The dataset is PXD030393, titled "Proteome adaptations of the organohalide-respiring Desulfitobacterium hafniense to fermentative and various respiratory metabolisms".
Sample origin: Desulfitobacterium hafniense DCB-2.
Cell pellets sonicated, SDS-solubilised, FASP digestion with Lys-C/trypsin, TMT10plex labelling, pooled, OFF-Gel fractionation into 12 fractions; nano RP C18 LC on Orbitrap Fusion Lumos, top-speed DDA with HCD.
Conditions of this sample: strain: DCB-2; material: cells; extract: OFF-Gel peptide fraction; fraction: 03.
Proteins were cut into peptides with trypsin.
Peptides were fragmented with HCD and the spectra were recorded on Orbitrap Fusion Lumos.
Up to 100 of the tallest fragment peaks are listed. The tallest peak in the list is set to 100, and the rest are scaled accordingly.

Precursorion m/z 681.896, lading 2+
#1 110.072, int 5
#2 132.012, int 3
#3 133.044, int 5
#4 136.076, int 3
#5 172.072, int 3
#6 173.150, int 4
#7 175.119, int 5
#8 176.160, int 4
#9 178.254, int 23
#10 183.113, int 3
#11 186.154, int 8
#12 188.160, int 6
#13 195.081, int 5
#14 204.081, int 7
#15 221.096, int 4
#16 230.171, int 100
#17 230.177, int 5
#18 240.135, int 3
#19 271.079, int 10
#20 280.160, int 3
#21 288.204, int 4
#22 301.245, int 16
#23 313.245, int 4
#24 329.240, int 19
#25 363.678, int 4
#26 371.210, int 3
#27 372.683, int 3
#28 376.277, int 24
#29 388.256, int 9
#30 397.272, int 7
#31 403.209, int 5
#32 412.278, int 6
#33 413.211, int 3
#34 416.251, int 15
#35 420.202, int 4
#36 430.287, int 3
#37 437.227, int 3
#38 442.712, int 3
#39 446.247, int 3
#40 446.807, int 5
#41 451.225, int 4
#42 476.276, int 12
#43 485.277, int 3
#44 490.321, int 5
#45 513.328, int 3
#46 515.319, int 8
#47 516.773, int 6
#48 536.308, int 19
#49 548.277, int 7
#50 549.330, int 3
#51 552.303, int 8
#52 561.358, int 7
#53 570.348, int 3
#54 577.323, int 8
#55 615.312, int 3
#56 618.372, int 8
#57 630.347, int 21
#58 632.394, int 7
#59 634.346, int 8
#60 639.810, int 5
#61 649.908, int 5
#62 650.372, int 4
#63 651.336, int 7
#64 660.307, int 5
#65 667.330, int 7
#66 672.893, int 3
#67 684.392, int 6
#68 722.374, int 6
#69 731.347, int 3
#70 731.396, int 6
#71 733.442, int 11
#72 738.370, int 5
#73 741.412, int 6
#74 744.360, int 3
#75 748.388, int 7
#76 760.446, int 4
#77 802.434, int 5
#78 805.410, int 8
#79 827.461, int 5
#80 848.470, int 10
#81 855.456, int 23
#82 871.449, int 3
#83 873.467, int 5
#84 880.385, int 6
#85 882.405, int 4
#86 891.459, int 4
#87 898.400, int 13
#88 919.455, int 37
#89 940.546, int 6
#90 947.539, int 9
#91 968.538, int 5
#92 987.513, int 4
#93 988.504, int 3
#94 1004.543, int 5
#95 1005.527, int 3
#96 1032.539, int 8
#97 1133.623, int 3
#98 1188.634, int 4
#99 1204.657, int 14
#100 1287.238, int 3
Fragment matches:
m/z 376.277: y1
m/z 490.321: y2
m/z 561.358: y3
m/z 632.394: y4
m/z 733.442: y5
m/z 848.470: y6
m/z 947.539: y7
m/z 416.251: b1
m/z 515.319: b2
m/z 630.347: b3
m/z 731.396: b4
m/z 802.434: b5
m/z 873.467: b6
m/z 987.513: b7
m/z 855.456: b6-H2O
m/z 388.256: a1
m/z 672.893: precursor-H2O++
m/z 230.171: tag ion
First choice: (tmt)-WVDTAANK(tmt) (near certain)
PTMs: a TMT 6/10/11-plex tag on the N-terminus and a TMT 6/10/11-plex tag on K8
Elemental formula: C56[13C]8H101N13[15N]2O17
Calculated mass: 1361.7709 Da
Matched intensity: 35%
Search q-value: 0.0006
Protein: Large ribosomal subunit protein uL23 (rplW, B8G1W8)
Organism: Desulfitobacterium hafniense
Measured neutral mass: 1361.777 Da